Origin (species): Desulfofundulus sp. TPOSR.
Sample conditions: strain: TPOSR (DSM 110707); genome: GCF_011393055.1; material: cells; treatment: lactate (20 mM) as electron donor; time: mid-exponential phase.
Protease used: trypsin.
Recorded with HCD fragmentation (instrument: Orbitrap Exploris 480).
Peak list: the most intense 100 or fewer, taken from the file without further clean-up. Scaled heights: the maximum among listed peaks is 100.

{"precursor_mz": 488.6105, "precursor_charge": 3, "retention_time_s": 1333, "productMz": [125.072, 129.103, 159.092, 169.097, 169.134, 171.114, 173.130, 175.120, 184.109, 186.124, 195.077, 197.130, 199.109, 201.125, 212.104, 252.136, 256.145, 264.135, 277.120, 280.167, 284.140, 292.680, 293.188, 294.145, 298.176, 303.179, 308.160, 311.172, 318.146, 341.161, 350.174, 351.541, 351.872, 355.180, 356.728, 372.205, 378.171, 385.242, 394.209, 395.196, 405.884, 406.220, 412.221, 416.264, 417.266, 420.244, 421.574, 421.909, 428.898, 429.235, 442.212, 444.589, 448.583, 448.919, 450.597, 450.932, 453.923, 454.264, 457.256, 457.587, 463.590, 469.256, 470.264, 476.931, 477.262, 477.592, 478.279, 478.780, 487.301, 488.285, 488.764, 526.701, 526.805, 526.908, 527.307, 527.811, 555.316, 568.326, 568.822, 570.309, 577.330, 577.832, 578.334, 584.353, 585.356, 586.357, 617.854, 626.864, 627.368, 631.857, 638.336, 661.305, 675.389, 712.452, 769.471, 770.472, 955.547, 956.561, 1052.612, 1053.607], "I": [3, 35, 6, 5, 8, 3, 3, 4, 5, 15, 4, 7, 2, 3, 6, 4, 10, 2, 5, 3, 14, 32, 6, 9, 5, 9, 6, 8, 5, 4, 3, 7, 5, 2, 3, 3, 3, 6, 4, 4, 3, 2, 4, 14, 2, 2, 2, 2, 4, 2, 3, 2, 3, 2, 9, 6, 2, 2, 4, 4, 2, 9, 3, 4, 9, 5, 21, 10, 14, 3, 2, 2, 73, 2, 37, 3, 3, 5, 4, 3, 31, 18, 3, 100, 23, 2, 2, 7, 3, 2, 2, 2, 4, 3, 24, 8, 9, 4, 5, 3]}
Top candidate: NPVTPWGKPALGAR (0.99)
PTMs: none | Formula: C67H106N20O17 | Calculated mass: 1462.8045 Da | Precursor error: +3.5 ppm | Cleavages seen: 11 of 13 | Observed mass: 1462.810 Da | Order not shown by the fragments: P9-A10, G12-A13
What each peak is:
- y_6, 584.353
- y_10++, 526.805
- y_10++ M+1, 527.307
- y_6++, 292.680
- y_11++, 577.330
- y_8, 769.471
- y_6 M+1, 585.356
- y_9++, 478.279
- y_11++ M+1, 577.832
- internal-GK, 186.124
- y_4, 416.264
- internal-PW, 284.140
- y_9++ M+1, 478.780
- internal-PW-CO, 256.145
- internal-PWGK, 469.256
- y_3, 303.179
- y_13+++, 450.597
- y_9, 955.547
- b_3-NH3, 294.145
- internal-PV-CO, 169.134
- b_3, 311.172
- y_8 M+1, 770.472
- y_12++, 626.864
- internal-PV, 197.130
- imm(W), 159.092
- b_2, 212.104
- y_8++, 385.242
- y_13+++ M+1, 450.932
- y_11-H2O++, 568.326
- y_10, 1052.612
- a_2, 184.109
- internal-PVT, 298.176
- internal-PA, 169.097
- b_4, 412.221
- b_2-NH3, 195.077
- internal-PWG, 341.161
- b_4-NH3, 395.196
- y_13++, 675.389
- b_4-H2O, 394.209
- y_1, 175.120
- y_7, 712.452
- y_7++, 356.728
- internal-PVT-H2O, 280.167
- y_12++ M+1, 627.368
- y_10++ M+2, 527.811
- internal-TPWG, 442.212
- y_11++ M+2, 578.334
- internal-LG, 171.114
- internal-WGK, 372.205
- internal-VT, 201.125
- y_10 M+1, 1053.607
- internal-VT-CO, 173.130
- y_4 M+1, 417.266
- internal-PVTPWG, 638.336
- y_6 M+2, 586.357
- internal-TP, 199.109
- y_12-H2O++, 617.854